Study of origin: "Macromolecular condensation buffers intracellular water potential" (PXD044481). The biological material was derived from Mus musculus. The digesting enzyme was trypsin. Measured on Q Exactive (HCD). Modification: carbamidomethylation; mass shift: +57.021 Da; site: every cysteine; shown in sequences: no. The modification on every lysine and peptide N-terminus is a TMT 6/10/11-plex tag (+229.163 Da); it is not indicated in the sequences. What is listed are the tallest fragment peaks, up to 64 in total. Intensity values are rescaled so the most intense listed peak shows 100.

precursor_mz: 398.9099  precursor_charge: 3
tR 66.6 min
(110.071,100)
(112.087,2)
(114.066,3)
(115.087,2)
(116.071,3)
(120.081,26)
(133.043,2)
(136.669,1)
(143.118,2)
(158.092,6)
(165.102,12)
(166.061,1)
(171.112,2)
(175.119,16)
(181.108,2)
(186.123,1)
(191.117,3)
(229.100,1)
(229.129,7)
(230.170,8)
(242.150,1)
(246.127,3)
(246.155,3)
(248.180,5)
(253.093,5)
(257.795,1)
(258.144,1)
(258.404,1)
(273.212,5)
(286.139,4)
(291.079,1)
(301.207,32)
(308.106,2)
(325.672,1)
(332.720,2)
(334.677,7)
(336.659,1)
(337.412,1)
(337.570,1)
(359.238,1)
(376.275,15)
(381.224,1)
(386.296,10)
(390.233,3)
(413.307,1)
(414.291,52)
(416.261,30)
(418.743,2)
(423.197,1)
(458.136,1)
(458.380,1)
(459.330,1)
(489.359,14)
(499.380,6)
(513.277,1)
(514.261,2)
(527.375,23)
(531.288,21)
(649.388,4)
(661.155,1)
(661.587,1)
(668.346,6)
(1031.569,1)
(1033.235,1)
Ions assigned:
y1	175.119
y2	246.155
y3	359.238
y4	416.261
y5	531.288
y6	668.346
y6++	334.677
b1	301.207
b2	414.291
b3	527.375
b4++	332.720
b5++	390.233
b6++	418.743
y1-NH3	158.092
y2-NH3	229.129
y5-H2O	513.277
y5-NH3	514.261
y6-H2O++	325.672
a1	273.212
a2	386.296
a3	499.380
internal-GL-CO	143.118
internal-GL	171.112
internal-GLA	242.150
internal-HD	253.093
internal-DGL	286.139
internal-IHDG	423.197
imm. H	110.071
imm. R-NH3	112.087
whole tag	230.170
ID: ALIHDGLAR
Posterior probability: 99%
Other contenders: none found
Formula: C50[13C]4H92N15[15N]O14
Theoretical neutral mass: 1193.7083 Da
Error: -0.4 ppm
Backbone bonds with an ion: 8 of 8
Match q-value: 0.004
Protein: Small ribosomal subunit protein eS12 (Rps12, P63323)
Location: 25-33
Specificity: one end was not made by the enzyme